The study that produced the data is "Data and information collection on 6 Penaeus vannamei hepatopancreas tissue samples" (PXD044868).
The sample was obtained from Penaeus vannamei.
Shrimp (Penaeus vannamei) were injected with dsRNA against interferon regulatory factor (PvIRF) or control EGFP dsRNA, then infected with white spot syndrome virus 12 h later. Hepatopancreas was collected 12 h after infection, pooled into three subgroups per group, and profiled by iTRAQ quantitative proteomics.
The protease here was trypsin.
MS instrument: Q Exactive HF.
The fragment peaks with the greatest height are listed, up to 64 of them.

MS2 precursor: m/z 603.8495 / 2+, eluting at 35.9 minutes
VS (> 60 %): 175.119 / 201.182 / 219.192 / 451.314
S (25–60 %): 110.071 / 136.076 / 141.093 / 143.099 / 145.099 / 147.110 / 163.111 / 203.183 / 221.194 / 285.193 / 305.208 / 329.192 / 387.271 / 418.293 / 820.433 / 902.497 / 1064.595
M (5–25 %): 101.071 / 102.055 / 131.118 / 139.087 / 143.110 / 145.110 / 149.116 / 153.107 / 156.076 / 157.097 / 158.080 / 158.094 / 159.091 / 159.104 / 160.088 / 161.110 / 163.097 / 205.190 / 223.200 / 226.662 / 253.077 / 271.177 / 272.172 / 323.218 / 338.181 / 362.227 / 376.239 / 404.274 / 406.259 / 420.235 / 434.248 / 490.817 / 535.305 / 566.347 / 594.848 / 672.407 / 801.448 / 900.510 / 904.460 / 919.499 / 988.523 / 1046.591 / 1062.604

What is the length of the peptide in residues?
Length: 8 residues.

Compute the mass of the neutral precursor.
In daltons, 1205.684, from (m/z − 1.00728) × 2.

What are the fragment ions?
y1	175.119
y3	387.271
b5	820.433
y6	672.407
prec-H2O^2+	594.848
immonium E	102.055
y1-NH3	158.094
b6	919.499
y7	801.448
y2-NH3	271.177
b1	406.259
b2	535.305

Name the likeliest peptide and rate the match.
(itraq8)-TELGDVIR
Estimated confidence: secure
Could also be: none close

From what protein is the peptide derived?
mitogen-activated protein kinase kinase kinase (ASK1, A0A0G2YLK1), residues 472 to 479; it is shared, with other genes numbering 1.

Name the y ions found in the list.
y1, y3, y6 and y7.